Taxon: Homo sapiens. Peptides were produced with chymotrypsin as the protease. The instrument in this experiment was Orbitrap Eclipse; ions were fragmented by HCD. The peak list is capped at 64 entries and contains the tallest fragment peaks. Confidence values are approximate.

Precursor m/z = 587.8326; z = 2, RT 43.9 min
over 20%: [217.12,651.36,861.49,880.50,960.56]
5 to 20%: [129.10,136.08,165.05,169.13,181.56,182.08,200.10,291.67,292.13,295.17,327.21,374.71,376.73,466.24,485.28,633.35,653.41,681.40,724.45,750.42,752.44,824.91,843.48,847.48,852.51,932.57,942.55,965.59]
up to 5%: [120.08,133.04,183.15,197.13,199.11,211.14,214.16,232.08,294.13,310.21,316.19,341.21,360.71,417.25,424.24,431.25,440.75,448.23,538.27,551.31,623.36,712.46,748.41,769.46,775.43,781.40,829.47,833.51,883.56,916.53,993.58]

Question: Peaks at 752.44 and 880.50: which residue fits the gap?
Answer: That is a gap of 128.06, so it matches glutamine (Q) (residue mass 128.06).

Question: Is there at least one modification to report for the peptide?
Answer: None to report.

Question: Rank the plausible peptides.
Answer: IRSQPVAQIY
Chance of being right: 0.99
Runners-up: nothing close

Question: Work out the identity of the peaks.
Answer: [(136.08, "imm(Y)"), (182.08, "y1"), (291.67, "b5++"), (295.17, "y2"), (341.21, "b6++"), (376.73, "b7++"), (440.75, "b8++"), (485.28, "b4"), (653.41, "a6"), (681.40, "b6"), (724.45, "a7"), (752.44, "b7"), (852.51, "a8"), (880.50, "b8"), (965.59, "a9"), (993.58, "b9")]